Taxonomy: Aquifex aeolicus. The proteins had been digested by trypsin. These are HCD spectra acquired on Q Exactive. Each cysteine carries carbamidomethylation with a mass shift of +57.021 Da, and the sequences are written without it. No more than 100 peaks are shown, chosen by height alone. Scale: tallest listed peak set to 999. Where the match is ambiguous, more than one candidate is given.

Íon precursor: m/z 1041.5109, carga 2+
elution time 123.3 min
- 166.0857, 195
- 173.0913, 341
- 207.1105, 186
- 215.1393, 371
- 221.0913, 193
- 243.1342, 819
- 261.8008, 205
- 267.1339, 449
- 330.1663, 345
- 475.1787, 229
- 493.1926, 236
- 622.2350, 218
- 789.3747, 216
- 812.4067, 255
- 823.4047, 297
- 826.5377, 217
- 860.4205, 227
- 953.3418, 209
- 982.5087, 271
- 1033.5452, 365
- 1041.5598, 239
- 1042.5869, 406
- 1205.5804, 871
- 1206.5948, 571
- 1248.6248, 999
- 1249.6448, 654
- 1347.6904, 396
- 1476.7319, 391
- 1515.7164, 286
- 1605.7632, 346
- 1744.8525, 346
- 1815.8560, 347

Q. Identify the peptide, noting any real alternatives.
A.
#1 LESFEEVSQRPQNTVATF [0.99]

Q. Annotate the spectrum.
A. 1248.6248 y11, 1205.5804 b10, 243.1342 b2, 267.1339 y2, 1347.6904 y12, 1476.7319 y13, 215.1393 a2, 1033.5452 y9, 1815.8560 b16, 1744.8525 b15, 1605.7632 y14, 330.1663 b3, 173.0913 int. AT, 823.4047 b14^2, 493.1926 int. ESFE, 860.4205 y8-NH3, 166.0857 y1

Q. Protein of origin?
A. Valine--tRNA ligase (valS, O67411), residues 1067 to 1084.

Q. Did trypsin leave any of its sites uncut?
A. None present.